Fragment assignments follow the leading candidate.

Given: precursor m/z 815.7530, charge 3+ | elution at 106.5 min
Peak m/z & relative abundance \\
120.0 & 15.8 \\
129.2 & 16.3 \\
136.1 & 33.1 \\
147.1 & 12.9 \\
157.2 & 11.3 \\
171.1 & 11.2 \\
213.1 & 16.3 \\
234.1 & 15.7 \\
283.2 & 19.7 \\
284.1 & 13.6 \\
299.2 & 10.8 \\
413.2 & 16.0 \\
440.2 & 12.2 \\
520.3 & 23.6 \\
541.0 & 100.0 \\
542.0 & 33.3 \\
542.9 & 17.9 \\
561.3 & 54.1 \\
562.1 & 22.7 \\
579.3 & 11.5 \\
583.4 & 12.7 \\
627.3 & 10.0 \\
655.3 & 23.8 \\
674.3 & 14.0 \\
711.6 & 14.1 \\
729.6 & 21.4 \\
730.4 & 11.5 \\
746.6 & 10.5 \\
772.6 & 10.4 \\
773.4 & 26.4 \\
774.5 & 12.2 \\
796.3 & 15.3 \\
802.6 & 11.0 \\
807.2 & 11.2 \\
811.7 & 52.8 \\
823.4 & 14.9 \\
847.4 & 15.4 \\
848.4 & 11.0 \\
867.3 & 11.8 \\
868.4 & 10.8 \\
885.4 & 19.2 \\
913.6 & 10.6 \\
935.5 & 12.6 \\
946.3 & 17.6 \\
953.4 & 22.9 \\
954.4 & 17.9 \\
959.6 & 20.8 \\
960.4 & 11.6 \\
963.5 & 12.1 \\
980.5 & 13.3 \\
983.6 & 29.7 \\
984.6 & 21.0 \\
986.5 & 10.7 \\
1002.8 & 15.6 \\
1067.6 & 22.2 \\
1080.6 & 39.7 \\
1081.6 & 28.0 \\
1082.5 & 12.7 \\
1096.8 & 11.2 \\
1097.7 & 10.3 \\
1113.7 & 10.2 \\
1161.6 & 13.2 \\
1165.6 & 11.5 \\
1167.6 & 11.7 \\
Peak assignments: 147.1 y1 +K, 234.1 y2 +S, 561.3 y5 +PDD, 674.3 y6 +I, 773.4 y7 +V, 983.6 y9 +PI, 1080.6 y10 +P, 541.0 y10 2+, 1167.6 y11 +S, 171.1 b2 +GL, 299.2 b3 +Q, 953.4 b9, 1165.6 b11 +PD, 583.4 b11 2+, 129.2 y1-H2O, 935.5 b9-H2O, 562.1 y5 iso1, 774.5 y7 iso1, 954.4 b9 iso1, 984.6 y9 iso1, 1081.6 y10 iso1
Best match: GLQPGEEELPDISPPIVIPDDSK [very high]
Modifications: none; Precursor mass error: +2.0 ppm; Explained intensity: 42%; Backbone bonds with an ion: 12 of 22; Precursor neutral mass: 2444.237 Da; Order taken from the database: G1-L2, P4-L9, P10-D11, P15-I16, P19-D21

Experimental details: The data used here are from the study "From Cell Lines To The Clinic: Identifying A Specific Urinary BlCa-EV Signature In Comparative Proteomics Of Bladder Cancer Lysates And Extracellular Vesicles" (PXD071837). Sample species: Homo sapiens. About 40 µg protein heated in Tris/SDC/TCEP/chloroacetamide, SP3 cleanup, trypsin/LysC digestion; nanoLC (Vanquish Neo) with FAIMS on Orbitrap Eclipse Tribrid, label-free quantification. enzyme=trypsin. Instrument: Orbitrap Eclipse (fragmentation by HCD). Fragment tolerance: 0.5 m/z.